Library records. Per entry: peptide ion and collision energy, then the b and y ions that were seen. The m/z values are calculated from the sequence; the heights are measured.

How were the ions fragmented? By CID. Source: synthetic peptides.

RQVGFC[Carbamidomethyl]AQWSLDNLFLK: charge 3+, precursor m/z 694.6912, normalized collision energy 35
204.136=1 y3²⁺
221.132=1 b4²⁺
260.197=9 y2
285.167=1 b2
294.666=1 b5²⁺
317.700=1 y5²⁺
374.682=3 b6²⁺
375.213=3 y6²⁺
384.235=5 b3
407.265=25 y3
410.200=11 b7²⁺
431.755=1 y7²⁺
441.257=3 b4
474.229=31 b8²⁺
475.271=8 y8²⁺
520.349=7 y4
567.269=100 b9²⁺
568.311=70 y9²⁺
588.325=14 b5
610.785=27 b10²⁺
632.340=10 y10²⁺
634.392=12 y5
667.327=47 b11²⁺
667.859=47 y11²⁺
724.841=15 b12²⁺
748.356=19 b6
749.419=59 y6
781.862=12 b13²⁺
819.393=12 b7
821.408=4 y13²⁺
838.404=55 b14²⁺
849.919=4 y14²⁺
862.503=39 y7
899.453=3 y15²⁺
911.938=44 b15²⁺
947.452=32 b8
949.535=83 y8
963.483=1 y16²⁺
968.480=96 b16²⁺
1133.531=3 b9
1135.615=32 y9
1220.563=1 b10
1263.673=3 y10
1333.647=1 b11
1334.710=1 y11
1494.741=1 y12

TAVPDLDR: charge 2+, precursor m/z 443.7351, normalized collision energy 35
173.092=21 b2
175.119=1 y1
259.632=1 y4²⁺
272.160=37 b3
290.146=1 y2
308.158=5 y5²⁺
357.693=21 y6²⁺
369.213=1 b4
393.211=1 y7²⁺
403.230=1 y3
484.240=1 b5
518.257=1 y4
597.324=1 b6
615.310=100 y5
712.351=1 b7
714.378=14 y6
785.415=1 y7

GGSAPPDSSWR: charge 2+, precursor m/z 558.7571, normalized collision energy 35
175.119=1 y1
202.082=1 b3
273.119=9 b4
325.648=1 y5²⁺
361.198=1 y2
370.172=2 b5
374.175=1 y6²⁺
422.701=100 y7²⁺
448.230=1 y3
458.220=8 y8²⁺
467.225=1 b6
501.736=2 y9²⁺
530.246=1 y10²⁺
535.262=2 y4
582.252=1 b7
650.289=1 y5
669.284=1 b8
747.342=7 y6
756.316=1 b9
844.395=67 y7
915.432=1 y8
942.395=1 b10
1002.464=1 y9

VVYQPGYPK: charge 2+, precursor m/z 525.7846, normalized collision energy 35
199.144=19 b2
244.166=14 y2
345.184=1 y6²⁺
362.207=5 b3
407.229=2 y3
426.716=34 y7²⁺
464.250=1 y4
476.250=2 y8²⁺
490.266=14 b4
561.303=35 y5
587.319=1 b5
644.340=2 b6
689.362=12 y6
807.404=24 b7
852.425=100 y7
904.456=1 b8
951.493=3 y8

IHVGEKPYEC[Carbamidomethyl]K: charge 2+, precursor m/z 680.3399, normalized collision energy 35
251.150=45 b2
307.143=22 y2
332.692=9 b6²⁺
350.219=29 b3
381.219=1 b7²⁺
407.240=7 b4
436.186=4 y3
477.223=1 y7²⁺
505.734=1 y8²⁺
527.272=5 b9²⁺
536.283=14 b5
555.268=28 y9²⁺
599.249=10 y4
607.287=11 b10²⁺
623.798=60 y10²⁺
664.378=24 b6
696.302=29 y5
761.430=2 b7
824.397=22 y6
924.494=3 b8
953.440=8 y7
1010.461=88 y8
1053.536=36 b9
1109.530=100 y9
1213.567=8 b10
1246.589=1 y10

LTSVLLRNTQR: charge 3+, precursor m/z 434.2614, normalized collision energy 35
152.092=2 y2²⁺
175.119=1 y1
202.616=1 y3²⁺
215.139=13 b2
259.638=1 y4²⁺
302.171=1 b3
303.178=1 y2
337.688=1 y5²⁺
392.258=2 b7²⁺
394.230=3 y6²⁺
401.239=1 b4
404.225=1 y3
449.279=1 b8²⁺
450.772=7 y7²⁺
500.307=4 y8²⁺
514.324=1 b5
518.268=1 y4
543.823=100 y9²⁺
594.346=18 y10²⁺
627.408=1 b6
783.509=1 b7

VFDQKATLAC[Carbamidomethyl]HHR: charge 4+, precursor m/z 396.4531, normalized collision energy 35
156.593=1 y2²⁺
175.119=2 y1
203.761=1 y4³⁺
225.122=1 y3²⁺
227.440=1 y5³⁺
247.144=7 b2
265.134=1 y6³⁺
298.817=1 y7³⁺
305.137=1 y4²⁺
309.666=1 b5²⁺
312.178=2 y2
322.496=1 y8³⁺
340.656=2 y5²⁺
345.184=1 b6²⁺
362.171=17 b3
365.194=1 y9³⁺
407.880=23 y10³⁺
424.545=1 b11³⁺
446.223=78 y11³⁺
447.722=5 y7²⁺
449.237=3 y3
470.231=1 b12³⁺
483.240=8 y8²⁺
495.246=100 y12³⁺
547.288=2 y9²⁺
567.784=1 b10²⁺
609.267=1 y4
611.317=1 y10²⁺
618.325=1 b5
636.314=1 b11²⁺
680.305=1 y5
689.362=1 b6
793.389=1 y6
1134.561=1 b10

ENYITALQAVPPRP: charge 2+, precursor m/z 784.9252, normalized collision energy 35
244.093=1 b2
272.172=1 y2
369.224=3 y3
407.156=1 b3
439.266=1 y8²⁺
466.277=100 y4
520.240=1 b4
525.309=1 y10²⁺
565.346=4 y5
621.288=1 b5
636.383=2 y6
692.325=1 b6
727.394=6 b13²⁺
764.441=3 y7
805.409=1 b7
877.525=1 y8
933.468=2 b8
948.562=1 y9
1004.505=4 b9
1049.610=2 y10
1103.573=77 b10
1162.694=1 y11
1200.626=1 b11
1325.758=1 y12
1453.780=1 b13

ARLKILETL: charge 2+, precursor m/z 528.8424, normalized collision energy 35
228.146=8 b2
233.150=44 y2
235.166=1 b4²⁺
291.708=1 b5²⁺
341.230=9 b3
348.250=6 b6²⁺
362.192=5 y3
412.771=37 b7²⁺
415.273=1 y7²⁺
463.295=92 b8²⁺
469.325=26 b4
475.276=5 y4
582.409=40 b5
588.360=3 y5
695.493=72 b6
716.455=1 y6
824.535=100 b7
829.539=9 y7
925.583=4 b8

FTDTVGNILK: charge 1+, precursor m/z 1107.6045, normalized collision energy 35
364.150=3 b3
373.281=3 y3
465.198=7 b4
487.324=11 y4
544.345=61 y5
564.266=8 b5
621.288=2 b6
643.414=17 y6
735.331=14 b7
744.461=100 y7
848.415=53 b8
859.488=25 y8
960.536=5 y9
961.499=33 b9

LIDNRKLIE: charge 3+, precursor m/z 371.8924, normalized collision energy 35
148.060=3 y1
227.175=12 b2
251.665=1 y4²⁺
261.145=1 y2
306.677=1 b5²⁺
342.202=14 b3
370.724=1 b6²⁺
386.737=38 y6²⁺
427.266=2 b7²⁺
444.251=100 y7²⁺
456.245=1 b4
483.808=8 b8²⁺
500.793=68 y8²⁺
502.324=1 y4
612.346=1 b5
740.441=1 b6
772.468=1 y6
853.525=1 b7
887.495=1 y7

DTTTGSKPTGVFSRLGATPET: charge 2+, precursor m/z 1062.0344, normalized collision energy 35
318.130=1 b3
346.161=4 y3
419.177=1 b4
447.209=3 y4
476.199=1 b5
518.246=1 y5
523.262=1 b11²⁺
563.231=4 b6
575.267=1 y6
589.314=1 y11²⁺
596.796=1 b12²⁺
617.825=1 y12²⁺
640.312=1 b13²⁺
668.349=1 y13²⁺
688.351=1 y7
691.326=2 b7
716.875=1 y14²⁺
718.362=2 b14²⁺
774.904=2 b15²⁺
788.378=1 b8
803.415=2 b16²⁺
838.934=8 b17²⁺
844.452=5 y8
889.458=36 b18²⁺
903.473=4 y18²⁺
931.484=9 y9
937.984=1 b19²⁺
946.448=1 b10
953.997=8 y19²⁺
1004.521=45 y20²⁺
1045.516=3 b11
1078.553=20 y10
1177.621=4 y11
1192.584=2 b12
1234.643=9 y12
1279.616=1 b13
1335.690=4 y13
1432.743=100 y14
1435.718=6 b14
1548.802=3 b15
1560.838=4 y15
1605.823=1 b16
1647.870=2 y16
1676.860=3 b17
1704.891=2 y17
1777.908=4 b18
1805.939=1 y18
1906.987=1 y19